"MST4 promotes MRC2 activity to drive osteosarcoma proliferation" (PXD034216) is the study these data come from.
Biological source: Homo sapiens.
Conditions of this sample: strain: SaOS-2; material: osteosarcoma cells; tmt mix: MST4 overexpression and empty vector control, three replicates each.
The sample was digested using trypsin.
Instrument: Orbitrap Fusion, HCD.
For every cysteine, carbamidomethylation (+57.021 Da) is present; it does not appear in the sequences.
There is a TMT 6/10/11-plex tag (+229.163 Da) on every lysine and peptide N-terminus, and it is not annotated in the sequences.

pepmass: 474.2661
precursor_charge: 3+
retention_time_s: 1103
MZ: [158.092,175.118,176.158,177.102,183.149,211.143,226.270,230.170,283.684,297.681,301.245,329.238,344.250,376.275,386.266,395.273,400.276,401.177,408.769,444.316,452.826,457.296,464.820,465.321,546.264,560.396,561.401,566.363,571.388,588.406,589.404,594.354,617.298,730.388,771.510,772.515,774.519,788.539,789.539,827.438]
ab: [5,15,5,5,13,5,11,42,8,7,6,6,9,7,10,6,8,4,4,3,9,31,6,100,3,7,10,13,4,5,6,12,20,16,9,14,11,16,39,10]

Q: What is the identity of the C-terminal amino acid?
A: R = arginine.

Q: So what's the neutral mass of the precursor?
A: Result 1419.776 Da; calc: (m/z − 1.00728) × 3.

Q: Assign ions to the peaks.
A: [(158.092, "y1-NH3"), (175.118, "y1"), (230.170, "cleaved tag"), (297.681, "b4^2+"), (301.245, "a1"), (329.238, "b1"), (400.276, "b2"), (401.177, "y3-NH3"), (457.296, "b3"), (546.264, "y4"), (566.363, "a4"), (594.354, "b4"), (617.298, "y5"), (730.388, "y6"), (827.438, "y7")]

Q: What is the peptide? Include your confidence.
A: VAGHPLAQNER
Estimated confidence: 99%

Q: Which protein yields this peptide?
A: Sorting nexin-3 (SNX3, O60493), residues 129 to 139.

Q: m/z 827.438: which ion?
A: At m/z 827.438: y7, corresponding to the last 7 residues (PLAQNER), charge 1+.

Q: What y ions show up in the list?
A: y1, y4, y5, y6 and y7.

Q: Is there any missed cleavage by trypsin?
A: There are none.